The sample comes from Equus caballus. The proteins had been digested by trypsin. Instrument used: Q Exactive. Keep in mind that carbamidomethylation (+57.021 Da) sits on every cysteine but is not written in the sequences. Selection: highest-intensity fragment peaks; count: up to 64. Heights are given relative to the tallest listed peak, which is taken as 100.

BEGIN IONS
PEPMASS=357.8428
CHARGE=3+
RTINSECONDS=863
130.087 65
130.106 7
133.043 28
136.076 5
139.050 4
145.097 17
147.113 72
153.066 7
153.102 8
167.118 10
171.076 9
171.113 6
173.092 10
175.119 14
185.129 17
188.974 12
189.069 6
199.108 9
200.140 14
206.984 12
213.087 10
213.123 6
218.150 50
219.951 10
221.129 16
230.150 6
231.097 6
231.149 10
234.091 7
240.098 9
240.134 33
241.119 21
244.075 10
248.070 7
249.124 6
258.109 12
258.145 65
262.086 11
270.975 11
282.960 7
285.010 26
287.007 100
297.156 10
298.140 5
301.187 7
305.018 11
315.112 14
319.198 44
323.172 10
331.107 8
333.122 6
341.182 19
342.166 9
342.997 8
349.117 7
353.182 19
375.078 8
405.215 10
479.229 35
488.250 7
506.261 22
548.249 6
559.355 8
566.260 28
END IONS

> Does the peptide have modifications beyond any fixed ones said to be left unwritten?
Negative.

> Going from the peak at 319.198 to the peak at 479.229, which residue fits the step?
The residue mass of cysteine (C) with carbamidomethylation is 160.031, which matches the gap of 160.031.

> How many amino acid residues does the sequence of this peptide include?
Its length is 9 residues.

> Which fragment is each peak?
147.113 [y1 +K]; 218.150 [y2 +A]; 319.198 [y3 +T]; 479.229 [y4 +C]; 566.260 [y5 +S]; 258.145 [b2 +KE]; 506.261 [b4 +TF]; 130.087 [y1-NH3]; 200.140 [y2-H2O]; 301.187 [y3-H2O]; 548.249 [y5-H2O]; 240.134 [b2-H2O]; 241.119 [b2-NH3]; 341.182 [b3-H2O]; 342.166 [b3-NH3]; 488.250 [b4-H2O]; 230.150 [a2]; 145.097 [int(TA-CO)]; 173.092 [int(TA)]; 213.087 [int(ET-H2O)]; 221.129 [int(TF-CO)]; 231.097 [int(ET)]; 234.091 [int(CT-CO)]; 244.075 [int(CT-H2O)]; 248.070 [int(SC)]; 249.124 [int(TF)]; 262.086 [int(CT)]; 315.112 [int(CTA-H2O)]; 331.107 [int(SCT-H2O)]; 333.122 [int(CTA)]; 349.117 [int(SCT)]; 133.043 [C(cam) immonium]

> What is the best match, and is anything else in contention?
KETFSCTAK 99%

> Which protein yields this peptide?
Ig-like domain-containing protein (A0A9L0SDG9), residues 230 to 238 (not unique: other genes encoding it, 8).

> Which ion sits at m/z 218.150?
m/z: 218.150 | Ion: y2 | Description: the last 2 residues (AK), charge 1+

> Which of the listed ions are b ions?
b2 and b4.